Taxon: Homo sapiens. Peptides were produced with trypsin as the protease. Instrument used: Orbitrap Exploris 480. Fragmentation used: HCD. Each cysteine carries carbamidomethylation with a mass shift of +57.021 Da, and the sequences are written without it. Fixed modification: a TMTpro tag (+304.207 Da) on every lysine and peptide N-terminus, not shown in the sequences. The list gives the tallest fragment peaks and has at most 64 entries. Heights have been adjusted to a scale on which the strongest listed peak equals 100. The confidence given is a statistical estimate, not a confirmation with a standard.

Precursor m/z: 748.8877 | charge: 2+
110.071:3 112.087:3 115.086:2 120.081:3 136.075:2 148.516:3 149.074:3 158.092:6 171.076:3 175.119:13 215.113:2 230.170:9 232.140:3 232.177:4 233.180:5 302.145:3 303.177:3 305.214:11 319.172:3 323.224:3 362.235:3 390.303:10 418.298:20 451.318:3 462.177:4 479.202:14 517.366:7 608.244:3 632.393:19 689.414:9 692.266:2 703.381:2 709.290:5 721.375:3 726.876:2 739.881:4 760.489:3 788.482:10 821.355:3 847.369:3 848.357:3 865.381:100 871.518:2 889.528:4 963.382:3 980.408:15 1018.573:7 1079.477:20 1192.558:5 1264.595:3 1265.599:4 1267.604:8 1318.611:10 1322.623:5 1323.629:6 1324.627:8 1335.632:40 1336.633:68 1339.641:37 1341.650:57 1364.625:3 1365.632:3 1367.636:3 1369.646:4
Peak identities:
175.119	y1 +R
232.140	y2 +G
319.172	y3 +S
479.202	y4 +C
608.244	y5 +E
709.290	y6 +T
865.381	y8 +GV
980.408	y9 +D
1079.477	y10 +V
418.298	b1 +L
517.366	b2 +V
632.393	b3 +D
689.414	b4 +G
788.482	b5 +V
889.528	b6 +T
1018.573	b7 +E
158.092	y1-NH3
215.113	y2-NH3
302.145	y3-NH3
462.177	y4-NH3
692.266	y6-NH3
847.369	y8-H2O
848.357	y8-NH3
963.382	y9-NH3
871.518	b6-H2O
390.303	a1
760.489	a5
739.881	parent-H2O(2+)
112.087	immonium R-NH3
305.214	whole tag
Proposed sequence: LVDGVTECSGR - confident
Chemical formula: C55[13C]7H106N16[15N]2O22S
Theoretical neutral mass: 1495.7625 Da
Mass error: -1.1 ppm
Matched intensity: 49%
Cleavages seen: 10 of 10
Taxon: Homo sapiens
Neutral mass: 1495.761 Da
Stretches of unproven order: none